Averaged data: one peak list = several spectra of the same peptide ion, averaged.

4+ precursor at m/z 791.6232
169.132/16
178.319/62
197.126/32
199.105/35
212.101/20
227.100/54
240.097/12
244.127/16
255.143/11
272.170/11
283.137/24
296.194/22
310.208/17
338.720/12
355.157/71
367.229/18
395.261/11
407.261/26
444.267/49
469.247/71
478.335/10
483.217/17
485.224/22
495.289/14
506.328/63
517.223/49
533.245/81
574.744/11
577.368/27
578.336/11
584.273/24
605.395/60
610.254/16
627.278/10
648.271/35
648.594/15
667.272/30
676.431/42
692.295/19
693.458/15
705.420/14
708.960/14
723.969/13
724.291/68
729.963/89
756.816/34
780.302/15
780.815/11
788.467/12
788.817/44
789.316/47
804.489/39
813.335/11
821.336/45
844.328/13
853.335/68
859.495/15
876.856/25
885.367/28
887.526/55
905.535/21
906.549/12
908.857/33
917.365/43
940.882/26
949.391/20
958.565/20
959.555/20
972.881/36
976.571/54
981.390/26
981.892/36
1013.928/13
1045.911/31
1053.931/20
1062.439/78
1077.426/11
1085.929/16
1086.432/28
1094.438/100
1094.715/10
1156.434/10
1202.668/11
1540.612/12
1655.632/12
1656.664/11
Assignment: VPLPVVAQTAPEQQEENNADNRDN[+0.9840]GGM[+15.9949]PR - 0.80 or PVLPVVAQTAPEQQEENNADNRDN[+0.9840]GGM[+15.9949]PR - 0.15
The order of two neighbouring residues is in doubt.
Assigned peaks, taking the likeliest candidate: 169.132: a2, 197.126: b2, 199.105: internal PE-CO, 227.100: internal PE, 255.143: y2-NH3, 272.170: y2, 296.194: internal PVV, 310.208: b3, 355.157: internal PEQ, 367.229: internal PVVA, 407.261: b4, 469.247: y5-CH4SO, 478.335: a5, 483.217: internal PEQQ, 485.224: y9-CH4SO++, 495.289: internal PVVAQ, 506.328: b5, 517.223: y9++, 533.245: y5, 577.368: internal PLPVVA, 584.273: y6-CH4SO, 605.395: b6, 610.254: y11++, 648.271: y6, 667.272: y12++, 676.431: b7, 692.295: y13-CH4SO++, 724.291: y13++, 729.963: y19+++, 756.816: y14-CH4SO++, 780.302: y14-NH3++, 780.815: y14-NH3++ iso1, 788.817: y14++, 789.316: y14++ iso1, 804.489: b8, 821.336: y15-CH4SO++, 844.328: y15-H2O++, 853.335: y15++, 885.367: y16-CH4SO++, 887.526: b9-H2O, 905.535: b9, 906.549: b9 iso1, 908.857: y16-NH3++, 917.365: y16++, 949.391: y17-CH4SO++, 958.565: b10-H2O, 959.555: b10-NH3, 972.881: y17-NH3++, 976.571: b10, 981.390: y17++, 981.892: y17++ iso1, 1013.928: y18-CH4SO++, 1045.911: y18++, 1062.439: y19-CH4SO++, 1085.929: y19-NH3++, 1086.432: y19-NH3++ iso1, 1094.438: y19++, 1202.668: b12

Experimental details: Organism: Escherichia coli. Ions fragmented via HCD.